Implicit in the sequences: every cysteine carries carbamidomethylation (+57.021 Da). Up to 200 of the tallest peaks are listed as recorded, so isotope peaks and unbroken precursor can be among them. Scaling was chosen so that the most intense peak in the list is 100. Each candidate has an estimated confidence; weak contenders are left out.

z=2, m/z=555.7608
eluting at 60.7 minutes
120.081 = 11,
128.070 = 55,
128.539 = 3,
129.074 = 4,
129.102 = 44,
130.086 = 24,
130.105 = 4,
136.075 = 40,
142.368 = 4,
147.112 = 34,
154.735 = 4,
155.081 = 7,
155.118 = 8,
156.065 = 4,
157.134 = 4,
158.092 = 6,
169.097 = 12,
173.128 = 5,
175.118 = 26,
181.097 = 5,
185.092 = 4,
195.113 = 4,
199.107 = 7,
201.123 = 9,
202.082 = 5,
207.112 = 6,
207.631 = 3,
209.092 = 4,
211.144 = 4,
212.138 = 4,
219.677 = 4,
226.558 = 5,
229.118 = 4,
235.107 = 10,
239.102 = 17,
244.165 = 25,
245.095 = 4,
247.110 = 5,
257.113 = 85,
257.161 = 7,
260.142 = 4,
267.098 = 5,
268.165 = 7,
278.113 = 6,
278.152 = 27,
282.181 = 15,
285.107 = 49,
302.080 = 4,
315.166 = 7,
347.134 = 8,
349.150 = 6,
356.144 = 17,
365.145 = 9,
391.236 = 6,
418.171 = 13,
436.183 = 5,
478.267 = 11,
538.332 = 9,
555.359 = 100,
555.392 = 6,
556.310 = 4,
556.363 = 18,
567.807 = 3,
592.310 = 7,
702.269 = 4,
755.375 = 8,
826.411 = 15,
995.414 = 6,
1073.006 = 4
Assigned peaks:
- y1 +K, 147.112
- y2 +M, 278.152
- y3 +L, 391.236
- y4 +S, 478.267
- y5 +N, 592.310
- y6 +Y, 755.375
- y7 +A, 826.411
- b1 +(+26.02)-E, 156.065
- b2 +E, 285.107
- b3 +A, 356.144
- y1-H2O, 129.102
- y1-NH3, 130.086
- y2-H2O, 260.142
- b2-H2O, 267.098
- b6-H2O, 702.269
- a1, 128.070
- a2, 257.113
- int. SL-CO, 173.128
- int. SL, 201.123
- int. NS, 202.082
- int. AY-CO, 207.112
- int. AY, 235.107
- int. YN, 278.113
- int. NSL, 315.166
- int. YNS-H2O, 347.134
- int. AYN, 349.150
- int. YNS, 365.145
- int. AYNS, 436.183
- immonium Y, 136.075
- a1 M+1, 129.074
- y1-H2O M+1, 130.105
Best candidate: (+26.02)-EEAYNSLMK [90%]
Modified residues: an acetaldehyde adduct on the N-terminus
Matched intensity: 58%
Cleavages seen: 8 of 8
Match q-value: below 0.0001
From protein: Leucine-rich PPR motif-containing protein, mitochondrial (LRPPRC, P42704)
Protein's organism: Homo sapiens
Measured neutral mass: 1109.507 Da
Order not fixed by the main ion series: none

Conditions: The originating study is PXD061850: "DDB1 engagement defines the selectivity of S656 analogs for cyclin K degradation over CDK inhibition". Sample species: Homo sapiens. The peptides come from proteins digested with trypsin. Acquired on Q Exactive HF with HCD.